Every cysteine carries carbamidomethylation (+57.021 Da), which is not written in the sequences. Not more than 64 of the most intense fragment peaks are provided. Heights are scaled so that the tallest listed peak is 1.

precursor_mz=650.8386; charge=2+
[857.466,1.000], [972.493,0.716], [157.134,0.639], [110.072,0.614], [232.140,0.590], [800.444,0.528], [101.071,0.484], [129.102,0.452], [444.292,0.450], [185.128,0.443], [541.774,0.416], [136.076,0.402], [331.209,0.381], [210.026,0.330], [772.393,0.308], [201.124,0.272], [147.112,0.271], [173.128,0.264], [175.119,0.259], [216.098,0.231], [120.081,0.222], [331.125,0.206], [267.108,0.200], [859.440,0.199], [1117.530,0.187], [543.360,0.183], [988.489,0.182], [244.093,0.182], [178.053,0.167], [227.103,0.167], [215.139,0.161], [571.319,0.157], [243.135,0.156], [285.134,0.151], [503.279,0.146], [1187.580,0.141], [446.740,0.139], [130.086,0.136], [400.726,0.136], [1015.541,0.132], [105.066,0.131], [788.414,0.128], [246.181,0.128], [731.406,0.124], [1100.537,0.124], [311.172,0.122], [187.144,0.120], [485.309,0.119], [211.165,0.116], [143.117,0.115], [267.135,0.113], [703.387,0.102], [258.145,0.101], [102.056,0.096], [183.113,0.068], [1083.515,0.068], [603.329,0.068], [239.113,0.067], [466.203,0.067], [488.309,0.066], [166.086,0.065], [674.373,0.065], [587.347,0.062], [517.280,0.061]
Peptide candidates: {"ISQDGPCVIVGR": "99%"}
Molecular formula: C54H93N17O18S | Precursor mass error: +1.6 ppm | Explained intensity: 43% | Bond coverage: 11 of 11
Ion assignments: 101.071 [imm Q]; 173.128 [a2]; 175.119 [y1]; 183.113 [b2-H2O]; 201.124 [b2]; 232.140 [y2]; 311.172 [b3-H2O]; 331.125 [internal-SQD]; 331.209 [y3]; 400.726 [y7 2+]; 444.292 [y4]; 541.774 [y10-H2O 2+]; 543.360 [y5]; 703.387 [y6]; 800.444 [y7]; 857.466 [y8]; 972.493 [y9]; 1083.515 [y10-NH3]; 1187.580 [y11]

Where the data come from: Protein digestion was performed with trypsin. Instrument | Q Exactive HF.